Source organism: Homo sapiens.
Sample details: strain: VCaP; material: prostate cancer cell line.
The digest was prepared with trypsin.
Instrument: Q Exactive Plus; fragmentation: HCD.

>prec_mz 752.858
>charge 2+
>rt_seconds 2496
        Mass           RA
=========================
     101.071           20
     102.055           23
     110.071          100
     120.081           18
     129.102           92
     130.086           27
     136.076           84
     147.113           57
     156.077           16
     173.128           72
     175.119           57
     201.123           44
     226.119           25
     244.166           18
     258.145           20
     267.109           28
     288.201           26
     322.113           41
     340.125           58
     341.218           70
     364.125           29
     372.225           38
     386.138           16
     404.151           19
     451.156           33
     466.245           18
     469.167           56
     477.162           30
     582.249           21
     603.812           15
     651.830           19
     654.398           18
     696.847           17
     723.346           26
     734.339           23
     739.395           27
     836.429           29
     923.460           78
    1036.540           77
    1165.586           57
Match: SDHELSLQEYQR, firm
Molecular formula: C63H97N19O24
Matched intensity: 61%
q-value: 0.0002
Protein match: Rho guanine nucleotide exchange factor 38 (ARHGEF38, Q9NXL2)
Residues whose order the peaks leave open: S1-D2, Q8-E9, Y10-Q11
Assignments: 101.071 = Q immonium | 102.055 = E immonium | 110.071 = H immonium | 136.076 = Y immonium | 173.128 = LS-CO internal | 175.119 = y1 | 201.123 = LS internal | 267.109 = HE internal | 322.113 = b3-H2O | 340.125 = b3 | 451.156 = b4-H2O | 466.245 = y3 | 469.167 = b4 | 582.249 = b5 | 651.830 = y10(2+) | 723.346 = y5 | 836.429 = y6 | 923.460 = y7 | 1036.540 = y8 | 1165.586 = y9